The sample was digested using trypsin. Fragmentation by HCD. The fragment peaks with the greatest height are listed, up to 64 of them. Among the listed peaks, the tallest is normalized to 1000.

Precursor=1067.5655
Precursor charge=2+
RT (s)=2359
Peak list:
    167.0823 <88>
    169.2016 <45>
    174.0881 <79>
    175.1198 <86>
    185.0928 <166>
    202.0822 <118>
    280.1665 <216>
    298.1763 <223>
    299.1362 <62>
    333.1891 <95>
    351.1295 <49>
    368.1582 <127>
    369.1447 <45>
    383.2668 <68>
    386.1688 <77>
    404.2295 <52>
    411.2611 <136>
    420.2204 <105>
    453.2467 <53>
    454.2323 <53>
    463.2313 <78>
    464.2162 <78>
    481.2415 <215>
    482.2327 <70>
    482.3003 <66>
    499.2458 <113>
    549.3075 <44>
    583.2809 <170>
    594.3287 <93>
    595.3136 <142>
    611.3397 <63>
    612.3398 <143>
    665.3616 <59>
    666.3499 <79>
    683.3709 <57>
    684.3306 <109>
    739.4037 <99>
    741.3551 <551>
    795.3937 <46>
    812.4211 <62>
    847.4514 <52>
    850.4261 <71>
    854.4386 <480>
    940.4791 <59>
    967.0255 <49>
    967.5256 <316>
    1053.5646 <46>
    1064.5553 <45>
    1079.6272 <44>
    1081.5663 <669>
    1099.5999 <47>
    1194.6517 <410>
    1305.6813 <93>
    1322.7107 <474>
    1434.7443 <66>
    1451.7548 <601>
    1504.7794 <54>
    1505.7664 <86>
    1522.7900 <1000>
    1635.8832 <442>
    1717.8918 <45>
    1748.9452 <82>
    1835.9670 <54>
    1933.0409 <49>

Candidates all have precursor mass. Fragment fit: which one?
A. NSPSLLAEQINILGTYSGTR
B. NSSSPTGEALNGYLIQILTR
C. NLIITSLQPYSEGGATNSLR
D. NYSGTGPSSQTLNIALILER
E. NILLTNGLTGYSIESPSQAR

It is A, NSPSLLAEQINILGTYSGTR. The matched b and y ions number 26 for A, 4 for B, 1 for C, 2 for D and 1 for E.

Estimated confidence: 99%
Peak labels: internal SP-H2O = 167.0823; a2 = 174.0881; y1 = 175.1198; internal SP = 185.0928; b2 = 202.0822; internal PSL-H2O = 280.1665; internal PSL = 298.1763; b3 = 299.1362; y3 = 333.1891; b4-H2O = 368.1582; b4-NH3 = 369.1447; b4 = 386.1688; internal PSLL = 411.2611; y4 = 420.2204; b5-H2O = 481.2415; b5-NH3 = 482.2327; internal PSLLA = 482.3003; b5 = 499.2458; y5 = 583.2809; b6-H2O = 594.3287; b6-NH3 = 595.3136; internal PSLLAE = 611.3397; b6 = 612.3398; b7-H2O = 665.3616; b7-NH3 = 666.3499; b7 = 683.3709; y6 = 684.3306; y7 = 741.3551; b8-NH3 = 795.3937; b8 = 812.4211; y8 = 854.4386; b9 = 940.4791; y18++ = 967.0255; y9 = 967.5256; b10 = 1053.5646; y10 = 1081.5663; y11 = 1194.6517; y12-NH3 = 1305.6813; y12 = 1322.7107; y13-NH3 = 1434.7443; y13 = 1451.7548; y14-H2O = 1504.7794; y14-NH3 = 1505.7664; y14 = 1522.7900; y15 = 1635.8832; y16 = 1748.9452; y18 = 1933.0409